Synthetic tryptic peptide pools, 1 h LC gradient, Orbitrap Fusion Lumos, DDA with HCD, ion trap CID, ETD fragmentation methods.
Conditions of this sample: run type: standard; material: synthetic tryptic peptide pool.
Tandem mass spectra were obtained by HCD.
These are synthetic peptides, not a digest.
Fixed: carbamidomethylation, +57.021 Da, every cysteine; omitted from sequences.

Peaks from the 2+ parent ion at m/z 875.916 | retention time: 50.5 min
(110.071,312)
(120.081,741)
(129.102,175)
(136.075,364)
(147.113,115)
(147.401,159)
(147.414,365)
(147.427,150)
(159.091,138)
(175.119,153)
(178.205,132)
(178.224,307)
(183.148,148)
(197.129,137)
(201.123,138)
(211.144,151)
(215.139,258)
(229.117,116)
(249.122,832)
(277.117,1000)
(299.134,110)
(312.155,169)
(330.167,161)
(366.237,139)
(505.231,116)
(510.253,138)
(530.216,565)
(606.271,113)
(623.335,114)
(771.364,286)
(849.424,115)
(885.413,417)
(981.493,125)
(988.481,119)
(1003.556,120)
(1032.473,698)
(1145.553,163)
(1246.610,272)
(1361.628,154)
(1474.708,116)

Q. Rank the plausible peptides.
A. FEIDTLFNLQHTGSE (very high)

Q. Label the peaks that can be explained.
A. imm(H) = 110.071; imm(F) = 120.081; internal TL-H2O = 197.129; internal ID-CO = 201.123; internal TL = 215.139; internal ID = 229.117; a2 = 249.122; b2 = 277.117; internal IDT-H2O = 312.155; internal IDT = 330.167; b4 = 505.231; y5 = 530.216; b5 = 606.271; y7 = 771.364; y8 = 885.413; y9 = 1032.473; y10 = 1145.553; y11 = 1246.610; y12 = 1361.628; y13 = 1474.708

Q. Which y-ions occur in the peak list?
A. y5, y7, y8, y9, y10, y11, y12 and y13.

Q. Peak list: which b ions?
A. b2, b4 and b5.

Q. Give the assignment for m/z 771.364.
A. The peak at m/z 771.364 is y7: the last 7 residues (LQHTGSE), charge 1+.